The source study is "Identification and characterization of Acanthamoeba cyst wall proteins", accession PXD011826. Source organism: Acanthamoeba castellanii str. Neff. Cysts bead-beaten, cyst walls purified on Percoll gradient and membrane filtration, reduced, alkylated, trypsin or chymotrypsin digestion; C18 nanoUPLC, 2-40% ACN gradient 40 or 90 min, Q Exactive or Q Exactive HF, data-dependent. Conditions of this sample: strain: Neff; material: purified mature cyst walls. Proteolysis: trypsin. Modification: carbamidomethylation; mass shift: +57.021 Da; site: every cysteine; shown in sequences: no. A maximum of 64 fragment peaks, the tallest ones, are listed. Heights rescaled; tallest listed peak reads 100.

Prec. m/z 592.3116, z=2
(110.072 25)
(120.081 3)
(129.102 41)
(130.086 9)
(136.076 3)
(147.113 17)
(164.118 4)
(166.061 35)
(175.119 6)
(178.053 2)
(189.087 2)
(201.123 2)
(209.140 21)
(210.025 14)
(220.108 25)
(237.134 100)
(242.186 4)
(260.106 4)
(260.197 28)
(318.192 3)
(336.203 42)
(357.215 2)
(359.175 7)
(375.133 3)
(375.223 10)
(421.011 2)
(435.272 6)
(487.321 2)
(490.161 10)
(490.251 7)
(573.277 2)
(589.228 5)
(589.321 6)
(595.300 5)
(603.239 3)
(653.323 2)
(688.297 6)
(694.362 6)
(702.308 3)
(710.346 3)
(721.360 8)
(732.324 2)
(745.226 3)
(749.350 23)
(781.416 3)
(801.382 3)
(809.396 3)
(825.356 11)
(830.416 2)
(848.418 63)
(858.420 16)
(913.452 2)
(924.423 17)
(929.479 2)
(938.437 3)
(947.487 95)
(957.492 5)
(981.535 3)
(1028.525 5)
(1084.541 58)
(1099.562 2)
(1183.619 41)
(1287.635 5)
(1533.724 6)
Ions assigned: 147.113 (y1), 260.197 (y2), 375.223 (y3), 490.251 (y4), 589.321 (y5), 749.350 (y6), 848.418 (y7), 947.487 (y8), 1084.541 (y9), 237.134 (b2), 336.203 (b3), 435.272 (b4), 595.300 (b5), 809.396 (b7), 924.423 (b8), 129.102 (y1-H2O), 130.086 (y1-NH3), 242.186 (y2-H2O), 357.215 (y3-H2O), 732.324 (y6-NH3), 929.479 (y8-H2O), 318.192 (b3-H2O), 209.140 (a2), 1183.619 (precursor), 260.106 (internal-VC), 359.175 (internal-VVC), 375.133 (internal-CVD), 490.161 (internal-CVDD), 110.072 (immonium H)
Interpretation: VHVVCVDDLK (secure)
Modified residues: only the fixed ones | Theoretical neutral mass: 1182.6067 Da | Explained intensity: 76% | Bonds covered: 9 of 9 | Protein: Cyst specific protein CSP 21, putative (ACA1_075210, L8HFB3) | Protein positions: 46-55 | Species: Acanthamoeba castellanii | Observed mass: 1182.609 Da | Peptide ends: one end was not made by the enzyme